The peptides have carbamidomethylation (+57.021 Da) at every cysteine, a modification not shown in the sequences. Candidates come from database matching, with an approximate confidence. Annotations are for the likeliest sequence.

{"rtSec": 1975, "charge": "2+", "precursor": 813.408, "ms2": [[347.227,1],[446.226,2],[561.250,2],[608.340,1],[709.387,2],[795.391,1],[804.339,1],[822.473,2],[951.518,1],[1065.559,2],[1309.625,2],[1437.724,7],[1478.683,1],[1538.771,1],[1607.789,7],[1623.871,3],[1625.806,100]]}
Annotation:
| m/z | ion |
|---|---|
| 347.227 | y3+ +SIK |
| 608.340 | y5+ +NF |
| 709.387 | y6+ +T |
| 822.473 | y7+ +L |
| 951.518 | y8+ +E |
| 1065.559 | y9+ +N |
| 1309.625 | y11+ +ED |
| 1437.724 | y12+ +K |
| 1538.771 | y13+ +T |
| 446.226 | b4+ |
| 561.250 | b5+ +D |
| 804.339 | b7+ +NE |
| 1625.806 | precursor+ |
Assignment: STKEDNELTNFSIK, confident, 99%
Mods: none | Calculated monoisotopic mass: 1624.7944 Da | Share of listed intensity explained: 91% | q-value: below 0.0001 | Taxon: Chryseobacterium nematophagum

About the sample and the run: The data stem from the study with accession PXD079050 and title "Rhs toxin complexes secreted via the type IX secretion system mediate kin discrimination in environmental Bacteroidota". Sample: Chryseobacterium nematophagum. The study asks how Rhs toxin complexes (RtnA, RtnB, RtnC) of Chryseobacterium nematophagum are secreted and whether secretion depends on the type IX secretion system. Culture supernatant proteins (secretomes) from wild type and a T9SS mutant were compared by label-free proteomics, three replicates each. Recorded for this sample: material: culture supernatant (secreted proteins); time: overnight culture; extract: TCA precipitation. The digesting enzyme was trypsin. Measured on timsTOF HT.